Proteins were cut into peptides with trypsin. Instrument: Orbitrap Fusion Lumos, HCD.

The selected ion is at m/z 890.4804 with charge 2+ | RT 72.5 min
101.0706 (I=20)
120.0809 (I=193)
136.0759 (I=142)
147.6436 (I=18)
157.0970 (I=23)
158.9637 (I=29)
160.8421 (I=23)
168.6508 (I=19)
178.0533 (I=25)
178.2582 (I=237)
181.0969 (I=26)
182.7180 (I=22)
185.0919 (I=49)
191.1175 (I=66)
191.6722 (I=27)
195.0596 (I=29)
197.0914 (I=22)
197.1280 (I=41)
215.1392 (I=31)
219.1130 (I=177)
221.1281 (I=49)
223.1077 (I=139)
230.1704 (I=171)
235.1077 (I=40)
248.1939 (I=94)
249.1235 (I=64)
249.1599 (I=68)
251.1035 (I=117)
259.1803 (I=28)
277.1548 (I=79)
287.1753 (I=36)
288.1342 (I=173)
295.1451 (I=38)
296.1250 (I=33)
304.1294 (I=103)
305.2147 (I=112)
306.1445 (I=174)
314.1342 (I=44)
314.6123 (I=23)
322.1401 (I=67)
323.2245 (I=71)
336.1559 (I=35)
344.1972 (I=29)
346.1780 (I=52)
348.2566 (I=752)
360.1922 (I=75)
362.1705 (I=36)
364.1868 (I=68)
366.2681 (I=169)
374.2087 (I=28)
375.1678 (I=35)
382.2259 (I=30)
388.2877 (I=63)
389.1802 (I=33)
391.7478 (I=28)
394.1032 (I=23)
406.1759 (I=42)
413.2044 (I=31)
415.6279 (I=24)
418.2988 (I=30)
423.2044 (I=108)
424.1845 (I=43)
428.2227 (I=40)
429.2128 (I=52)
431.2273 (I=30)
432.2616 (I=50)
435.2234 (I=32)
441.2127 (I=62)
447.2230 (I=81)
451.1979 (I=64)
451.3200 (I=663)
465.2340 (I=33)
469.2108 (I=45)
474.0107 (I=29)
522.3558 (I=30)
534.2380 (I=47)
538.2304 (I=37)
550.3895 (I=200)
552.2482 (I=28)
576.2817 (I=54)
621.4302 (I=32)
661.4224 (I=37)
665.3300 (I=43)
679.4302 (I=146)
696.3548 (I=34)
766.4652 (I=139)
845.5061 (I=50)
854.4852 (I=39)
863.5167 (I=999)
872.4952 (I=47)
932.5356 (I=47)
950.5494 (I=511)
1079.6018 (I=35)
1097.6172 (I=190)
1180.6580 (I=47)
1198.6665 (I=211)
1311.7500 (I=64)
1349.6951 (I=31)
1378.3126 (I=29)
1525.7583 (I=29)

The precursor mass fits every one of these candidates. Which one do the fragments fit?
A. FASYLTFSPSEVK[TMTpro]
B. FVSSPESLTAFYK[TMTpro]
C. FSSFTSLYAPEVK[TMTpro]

A. b and y ions matched in the spectrum: 12 for A, 1 for B and 7 for C.

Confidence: 0.99
Peak labels: 451.3200 y_1, 550.3895 y_2, 679.4302 y_3, 766.4652 y_4, 863.5167 y_5, 950.5494 y_6, 1097.6172 y_7, 1198.6665 y_8, 1311.7500 y_9, 219.1130 b_2, 306.1445 b_3, 469.2108 b_4, 661.4224 y_3-H2O, 845.5061 y_5-H2O, 932.5356 y_6-H2O, 1079.6018 y_7-H2O, 1180.6580 y_8-H2O, 288.1342 b_3-H2O, 451.1979 b_4-H2O, 665.3300 b_6-H2O, 191.1175 a_2, 441.2127 a_4, 157.0970 int SP-CO, 185.0919 int SP, 197.1280 int LT-H2O, 215.1392 int LT, 221.1281 int TF-CO, 223.1077 int SY-CO, 235.1077 int FS, 249.1235 int TF, 249.1599 int YL-CO, 251.1035 int SY, 277.1548 int YL, 296.1250 int PSE-H2O, 304.1294 int ASY-H2O, 314.1342 int PSE, 322.1401 int ASY, 336.1559 int TFS, 346.1780 int SYL-H2O, 364.1868 int SYL, 413.2044 int PSEV, 435.2234 int ASYL, 465.2340 int SYLT, 120.0809 imm. F, 136.0759 imm. Y, 305.2147 intact tag